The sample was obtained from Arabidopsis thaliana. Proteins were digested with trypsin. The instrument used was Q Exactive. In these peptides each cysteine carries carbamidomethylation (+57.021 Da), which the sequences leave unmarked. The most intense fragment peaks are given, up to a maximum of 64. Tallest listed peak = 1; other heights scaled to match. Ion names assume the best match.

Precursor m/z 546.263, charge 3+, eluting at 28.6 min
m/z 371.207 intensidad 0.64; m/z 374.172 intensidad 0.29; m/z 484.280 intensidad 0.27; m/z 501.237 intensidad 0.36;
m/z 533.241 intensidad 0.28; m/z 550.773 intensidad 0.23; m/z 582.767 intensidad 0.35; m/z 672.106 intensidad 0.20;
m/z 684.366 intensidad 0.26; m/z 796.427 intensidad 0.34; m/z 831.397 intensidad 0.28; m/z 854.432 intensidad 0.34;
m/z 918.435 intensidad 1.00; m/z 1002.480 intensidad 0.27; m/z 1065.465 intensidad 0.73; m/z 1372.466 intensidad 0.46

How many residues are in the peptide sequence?
14 amino acid residues.

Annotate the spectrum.
371.207 y3, 484.280 y4, 684.366 y6, 831.397 y7, 918.435 y8, 1065.465 y9, 533.241 y9++, 582.767 y10++, 374.172 b3, 854.432 y8-CH4SO, 501.237 y9-CH4SO++, 550.773 y10-CH4SO++

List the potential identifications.
MELVVM(ox)SM(ox)EAIHSK, 0.99

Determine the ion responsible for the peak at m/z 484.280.
That's y4 at m/z 484.280, in other words the last 4 residues (IHSK), charge 1+.

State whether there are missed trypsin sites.
Count: 0.

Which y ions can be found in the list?
y3, y4, y6, y7, y8, y9 and y10.